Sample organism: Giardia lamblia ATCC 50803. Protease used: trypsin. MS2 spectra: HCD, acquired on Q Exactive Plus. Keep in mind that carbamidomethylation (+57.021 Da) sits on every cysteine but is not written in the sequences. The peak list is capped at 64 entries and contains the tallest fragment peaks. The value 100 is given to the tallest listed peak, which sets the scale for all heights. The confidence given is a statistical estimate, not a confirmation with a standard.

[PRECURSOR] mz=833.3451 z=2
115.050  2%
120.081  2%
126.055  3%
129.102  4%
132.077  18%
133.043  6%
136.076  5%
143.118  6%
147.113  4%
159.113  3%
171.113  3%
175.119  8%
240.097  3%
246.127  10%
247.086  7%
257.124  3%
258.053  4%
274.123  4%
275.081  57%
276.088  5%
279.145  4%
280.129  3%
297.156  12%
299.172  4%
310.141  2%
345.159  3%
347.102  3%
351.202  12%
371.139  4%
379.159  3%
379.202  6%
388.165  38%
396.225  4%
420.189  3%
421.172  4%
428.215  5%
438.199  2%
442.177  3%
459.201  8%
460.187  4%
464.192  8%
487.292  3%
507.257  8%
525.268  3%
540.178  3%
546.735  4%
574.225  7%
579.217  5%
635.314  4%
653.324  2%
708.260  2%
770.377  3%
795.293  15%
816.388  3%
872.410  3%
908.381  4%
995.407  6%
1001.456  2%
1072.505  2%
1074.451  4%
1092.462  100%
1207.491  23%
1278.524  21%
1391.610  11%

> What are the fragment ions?
y_1 +R 175.12, y_3 +CE 464.19, y_4 +D 579.22, y_5 +E 708.26, y_6 +S 795.29, y_7 +I 908.38, y_8 +S 995.41, y_9 +P 1092.46, y_9++ 546.74, y_10 +D 1207.49, y_11 +A 1278.52, y_12 +L 1391.61, b_2 +NC 275.08, b_3 +L 388.17, b_4 +A 459.20, b_5 +D 574.23, y_9-H2O 1074.45, b_2-NH3 258.05, b_3-NH3 371.14, b_4-NH3 442.18, a_2 247.09, internal CL-CO 246.13, internal CL 274.12, internal CLA 345.16, internal CLAD 460.19, C(cam) immonium 133.04

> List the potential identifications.
NCLADPSISEDCER, firm

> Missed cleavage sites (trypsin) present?
There are none.